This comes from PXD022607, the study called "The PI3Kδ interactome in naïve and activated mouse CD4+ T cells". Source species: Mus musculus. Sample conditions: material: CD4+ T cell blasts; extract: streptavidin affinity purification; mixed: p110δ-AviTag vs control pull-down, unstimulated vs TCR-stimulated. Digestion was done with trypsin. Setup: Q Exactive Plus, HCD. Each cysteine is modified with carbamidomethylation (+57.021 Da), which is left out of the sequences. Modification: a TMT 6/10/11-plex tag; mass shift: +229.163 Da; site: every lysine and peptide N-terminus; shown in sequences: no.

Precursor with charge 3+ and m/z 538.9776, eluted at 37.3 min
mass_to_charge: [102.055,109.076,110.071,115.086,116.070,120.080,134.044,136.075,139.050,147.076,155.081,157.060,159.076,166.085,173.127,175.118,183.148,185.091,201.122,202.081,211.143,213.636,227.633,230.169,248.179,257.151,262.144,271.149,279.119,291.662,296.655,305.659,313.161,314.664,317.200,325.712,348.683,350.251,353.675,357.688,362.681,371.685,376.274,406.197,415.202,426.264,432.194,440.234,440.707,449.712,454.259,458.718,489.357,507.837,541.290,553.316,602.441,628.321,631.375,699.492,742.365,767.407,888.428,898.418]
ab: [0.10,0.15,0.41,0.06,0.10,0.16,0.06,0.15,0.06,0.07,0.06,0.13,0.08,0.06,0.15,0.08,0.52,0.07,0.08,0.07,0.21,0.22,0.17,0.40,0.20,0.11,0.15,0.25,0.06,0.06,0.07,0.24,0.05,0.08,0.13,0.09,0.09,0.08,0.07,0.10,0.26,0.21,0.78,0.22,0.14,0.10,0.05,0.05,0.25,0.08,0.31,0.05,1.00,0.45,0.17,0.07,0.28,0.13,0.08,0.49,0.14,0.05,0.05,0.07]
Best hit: SHSSNSSPIIK
How sure: almost certain
PTMs: only the fixed ones
Chemical formula: C64[13C]8H121N17[15N]2O22
Precursor error: -2.0 ppm
Cleavages seen: 10 of 10
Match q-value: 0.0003
Residues whose order the peaks leave open: none
Ions assigned: 489.357 y2+ | 376.274 y1+ | 183.148 internal-PI-CO | 699.492 y4+ | 110.071 imm. H | 230.169 intact tag | 454.259 b2+ | 602.441 y3+ | 362.681 b5-H2O++ | 271.149 b3++ | 305.659 b4-H2O++ | 406.197 b6-H2O++ | 371.685 b5++ | 211.143 internal-PI | 541.290 b3+ | 227.633 b2++ | 262.144 b3-H2O++ | 742.365 b5+ | 415.202 b6++ | 317.200 b1+ | 628.321 b4+ | 426.264 a2+ | 449.712 b7-H2O++ | 350.251 y4++ | 314.664 b4++ | 898.418 b7-H2O+ | 202.081 internal-SN | 185.091 internal-SP | 458.718 b7++